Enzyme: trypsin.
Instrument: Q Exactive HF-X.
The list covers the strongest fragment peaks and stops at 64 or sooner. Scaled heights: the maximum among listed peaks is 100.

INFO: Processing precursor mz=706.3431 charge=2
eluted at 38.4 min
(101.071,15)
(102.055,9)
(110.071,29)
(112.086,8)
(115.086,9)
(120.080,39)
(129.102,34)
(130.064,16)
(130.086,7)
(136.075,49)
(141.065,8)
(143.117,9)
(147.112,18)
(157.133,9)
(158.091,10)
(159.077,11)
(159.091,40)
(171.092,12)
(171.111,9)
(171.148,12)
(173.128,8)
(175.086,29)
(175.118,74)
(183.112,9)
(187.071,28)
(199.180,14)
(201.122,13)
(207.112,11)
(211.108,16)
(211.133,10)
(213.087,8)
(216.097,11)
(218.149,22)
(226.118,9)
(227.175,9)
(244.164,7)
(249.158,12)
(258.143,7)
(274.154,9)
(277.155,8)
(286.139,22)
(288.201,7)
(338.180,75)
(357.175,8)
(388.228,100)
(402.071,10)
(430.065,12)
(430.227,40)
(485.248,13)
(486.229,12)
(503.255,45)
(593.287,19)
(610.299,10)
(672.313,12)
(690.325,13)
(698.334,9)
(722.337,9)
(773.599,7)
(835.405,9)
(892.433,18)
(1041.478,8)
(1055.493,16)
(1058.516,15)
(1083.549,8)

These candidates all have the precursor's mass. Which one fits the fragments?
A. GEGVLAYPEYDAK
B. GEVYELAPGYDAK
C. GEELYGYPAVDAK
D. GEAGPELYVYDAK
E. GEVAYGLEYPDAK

GEVAYGLEYPDAK, listed as E. Matched b and y ions: 4 for A, 4 for B, 3 for C, 3 for D and 11 for E.

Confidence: 99%
Assigned peaks:
y(1)+	147.112
y(2)+	218.149
y(4)+	430.227
y(5)+	593.287
y(6)+	722.337
y(7)+	835.405
y(8)+	892.433
y(9)+	1055.493
b(2)+	187.071
b(3)+	286.139
b(4)+	357.175
y(1)-H2O+	129.102
y(1)-NH3+	130.086
y(2)-NH3+	201.122
a(2)+	159.077
a(3)+	258.143
immonium E	102.055
immonium Y	136.075